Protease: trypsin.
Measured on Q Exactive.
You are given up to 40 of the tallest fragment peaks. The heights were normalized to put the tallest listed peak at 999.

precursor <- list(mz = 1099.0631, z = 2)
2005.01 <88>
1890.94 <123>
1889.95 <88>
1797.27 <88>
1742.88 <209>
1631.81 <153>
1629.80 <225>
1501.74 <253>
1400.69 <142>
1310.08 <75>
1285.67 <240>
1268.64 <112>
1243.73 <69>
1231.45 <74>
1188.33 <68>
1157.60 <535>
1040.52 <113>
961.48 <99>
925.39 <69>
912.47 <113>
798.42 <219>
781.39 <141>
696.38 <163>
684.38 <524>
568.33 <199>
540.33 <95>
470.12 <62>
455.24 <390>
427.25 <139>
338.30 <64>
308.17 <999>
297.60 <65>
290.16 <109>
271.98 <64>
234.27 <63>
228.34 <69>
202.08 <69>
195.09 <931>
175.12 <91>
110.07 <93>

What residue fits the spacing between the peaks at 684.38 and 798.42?
A difference of 114.04 is observed; it matches asparagine (N), residue mass 114.04.

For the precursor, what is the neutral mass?
2196.112 Da, obtained as 2 × (m/z − 1.00728).

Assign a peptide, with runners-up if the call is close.
GHLFLQTDQPVYNPGQQVR (confidence 0.99)

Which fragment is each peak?
175.12 y1 | 684.38 y6 | 798.42 y7 | 961.48 y8 | 1157.60 y10 | 1285.67 y11 | 1400.69 y12 | 1501.74 y13 | 1629.80 y14 | 1742.88 y15 | 1889.95 y16 | 195.09 b2 | 308.17 b3 | 455.24 b4 | 568.33 b5 | 696.38 b6 | 1040.52 b9 | 781.39 y7-NH3 | 1268.64 y11-NH3 | 290.16 b3-H2O | 427.25 a4 | 540.33 a5 | 110.07 imm(H) | 1890.94 y16 iso1

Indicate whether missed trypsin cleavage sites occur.
Missed sites: 0.

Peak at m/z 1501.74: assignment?
m/z 1501.74 corresponds to y13, i.e. the last 13 residues (TDQPVYNPGQQVR), charge 1+.

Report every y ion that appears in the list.
y1, y6, y7, y8, y10, y11, y12, y13, y14, y15 and y16.